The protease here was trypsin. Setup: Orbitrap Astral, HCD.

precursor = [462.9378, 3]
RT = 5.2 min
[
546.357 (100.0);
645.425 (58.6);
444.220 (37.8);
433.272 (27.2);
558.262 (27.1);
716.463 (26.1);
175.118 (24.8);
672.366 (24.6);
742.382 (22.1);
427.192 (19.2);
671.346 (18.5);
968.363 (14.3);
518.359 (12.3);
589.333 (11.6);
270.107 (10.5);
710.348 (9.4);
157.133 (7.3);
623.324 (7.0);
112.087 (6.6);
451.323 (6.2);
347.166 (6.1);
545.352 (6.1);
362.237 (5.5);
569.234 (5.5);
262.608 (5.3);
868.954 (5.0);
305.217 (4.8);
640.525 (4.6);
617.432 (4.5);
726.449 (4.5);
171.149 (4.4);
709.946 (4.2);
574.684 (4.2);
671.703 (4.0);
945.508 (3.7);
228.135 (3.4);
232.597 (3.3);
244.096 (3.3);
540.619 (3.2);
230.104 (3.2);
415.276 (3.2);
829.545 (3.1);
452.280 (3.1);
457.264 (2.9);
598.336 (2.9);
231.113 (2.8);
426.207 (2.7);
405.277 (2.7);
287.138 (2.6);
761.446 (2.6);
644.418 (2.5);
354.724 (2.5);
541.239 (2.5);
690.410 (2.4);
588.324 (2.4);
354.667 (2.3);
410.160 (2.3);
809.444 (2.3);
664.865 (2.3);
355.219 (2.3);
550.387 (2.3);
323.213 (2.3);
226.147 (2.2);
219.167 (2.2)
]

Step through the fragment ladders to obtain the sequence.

The precursor sits at m/z 462.9378 with charge 3+, so the neutral mass is 1385.792 Da.

y series from the C-terminal end, starting value H2O + H+ (19.018):
y1 175.118: +156.100 = R
y3 347.166: +172.048 = possibly D + G
y4 444.220: +97.054 = P
y5 558.262: +114.042 = N
y6 671.346: +113.084 = L/I
y7 742.382: +71.036 = A
From the end of the y ladder to the whole peptide (MH+): 644.42 = residues left unassigned

For the b series, read from the N-terminus and start from a proton (1.007):
b1 362.237: +361.230 = G with the terminal +304.21
b2 433.272: +71.035 = A
b3 546.357: +113.085 = L/I
b4 645.425: +99.068 = V
b5 716.463: +71.038 = A
b6 829.545: +113.082 = L/I

Result: [TMTpro]-GALVALNP[172.048]R, incomplete where a mass is shown. Each L may be isoleucine.

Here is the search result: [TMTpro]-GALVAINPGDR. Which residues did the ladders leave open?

172.048: GD, 172.048 by calculation
The whole peptide comes to 1385.795 Da, against 1385.792 measured.

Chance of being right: 99%
Identified fragments: 175.118 = y1 +R, 347.166 = y3 +GD, 444.220 = y4 +P, 558.262 = y5 +N, 671.346 = y6 +I, 742.382 = y7 +A, 362.237 = b1 +[TMTpro]-G, 433.272 = b2 +A, 546.357 = b3 +L, 645.425 = b4 +V, 716.463 = b5 +A, 829.545 = b6 +I, 426.207 = y4-H2O, 427.192 = y4-NH3, 541.239 = y5-NH3, 405.277 = a2, 518.359 = a3, 617.432 = a4, 457.264 = precursor-NH3^3, 228.135 = int. IN, 270.107 = int. PGD, 112.087 = imm R-NH3